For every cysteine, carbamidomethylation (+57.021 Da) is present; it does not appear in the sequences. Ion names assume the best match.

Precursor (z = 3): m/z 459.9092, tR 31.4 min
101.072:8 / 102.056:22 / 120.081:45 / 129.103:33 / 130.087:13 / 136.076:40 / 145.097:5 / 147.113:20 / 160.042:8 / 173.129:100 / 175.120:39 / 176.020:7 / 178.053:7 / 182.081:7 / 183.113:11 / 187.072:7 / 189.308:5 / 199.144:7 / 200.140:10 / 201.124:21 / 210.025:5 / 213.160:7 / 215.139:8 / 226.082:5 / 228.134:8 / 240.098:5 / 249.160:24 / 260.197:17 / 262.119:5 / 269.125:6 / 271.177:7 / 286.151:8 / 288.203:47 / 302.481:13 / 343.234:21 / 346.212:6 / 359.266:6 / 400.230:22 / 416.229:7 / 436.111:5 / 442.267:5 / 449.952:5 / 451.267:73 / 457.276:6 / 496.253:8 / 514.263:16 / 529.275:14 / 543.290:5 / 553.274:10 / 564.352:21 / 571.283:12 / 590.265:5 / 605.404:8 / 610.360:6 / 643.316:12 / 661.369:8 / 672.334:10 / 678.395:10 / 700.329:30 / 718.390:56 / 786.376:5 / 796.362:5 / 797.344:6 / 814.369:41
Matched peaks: {"y1": 175.120, "y2": 288.203, "y3": 451.267, "y4": 564.352, "y5": 678.395, "b2": 286.151, "b4": 514.263, "b5": 571.283, "b6": 700.329, "b7": 814.369, "y2-NH3": 271.177, "y5-NH3": 661.369, "b2-NH3": 269.125, "b4-H2O": 496.253, "b5-H2O": 553.274, "b7-H2O": 796.362, "b7-NH3": 797.344, "a1": 102.056, "a5": 543.290, "a6": 672.334, "a7": 786.376, "immonium Y": 136.076}
Hits:
1) ERLDGENIYIR - 0.99
PTMs: none | Formula: C59H96N18O20 | Theoretical neutral mass: 1376.7048 Da | Precursor error: +0.7 ppm | Intensity explained: 42% | Cleavages seen: 8 of 10 | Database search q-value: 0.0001 | From protein: Protein 4.1 (EPB41, P11171) | Organism: Homo sapiens | Stretches of unproven order: E1-R2, L3-D4

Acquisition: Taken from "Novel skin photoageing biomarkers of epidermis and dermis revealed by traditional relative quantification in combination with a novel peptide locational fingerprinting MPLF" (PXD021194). Organism of origin: Homo sapiens. Epidermis and dermis were separated with EDTA and homogenised in 8 M urea, digested with trypsin SMART beads, reduced, alkylated, extracted with ethyl acetate and desalted on R3 resin; CSH C18 nanoLC, Q Exactive HF, data-dependent acquisition. Protein digestion was performed with trypsin.